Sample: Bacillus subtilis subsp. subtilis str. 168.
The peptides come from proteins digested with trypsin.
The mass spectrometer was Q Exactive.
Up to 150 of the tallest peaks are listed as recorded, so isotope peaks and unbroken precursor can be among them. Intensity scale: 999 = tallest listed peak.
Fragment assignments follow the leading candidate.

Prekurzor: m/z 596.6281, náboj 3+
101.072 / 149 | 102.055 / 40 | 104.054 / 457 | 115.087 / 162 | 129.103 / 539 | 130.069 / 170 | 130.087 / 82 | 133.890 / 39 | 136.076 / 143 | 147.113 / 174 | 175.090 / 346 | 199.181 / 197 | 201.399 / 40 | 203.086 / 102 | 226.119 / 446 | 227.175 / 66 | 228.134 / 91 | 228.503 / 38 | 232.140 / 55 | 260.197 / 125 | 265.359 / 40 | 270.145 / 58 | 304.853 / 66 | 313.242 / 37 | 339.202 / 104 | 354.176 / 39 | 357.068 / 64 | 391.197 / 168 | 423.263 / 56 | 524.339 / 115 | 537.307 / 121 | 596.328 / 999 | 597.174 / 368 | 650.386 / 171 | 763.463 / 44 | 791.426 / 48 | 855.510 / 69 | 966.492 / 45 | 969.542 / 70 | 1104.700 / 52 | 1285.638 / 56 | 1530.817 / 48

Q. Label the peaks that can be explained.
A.
mz,ion
129.103,y1-H2O+
104.054,imm(M)
175.090,a2+
147.113,y1+
650.386,y5+
391.197,internal DKF
136.076,imm(Y)
260.197,y2+
537.307,y4+
203.086,b2+
130.087,y1-NH3+
1285.638,y10+
423.263,y3+
763.463,y6+
102.055,imm(E)

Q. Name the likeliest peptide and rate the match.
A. MAGDKFDMEILNYIK
Posterior probability: 99%

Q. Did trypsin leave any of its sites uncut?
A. Yes, 1: after K5.

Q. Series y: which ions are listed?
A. y1, y2, y3, y4, y5, y6 and y10.

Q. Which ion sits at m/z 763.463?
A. Ion y6+ is the peak at m/z 763.463: the last 6 residues (ILNYIK), charge 1+.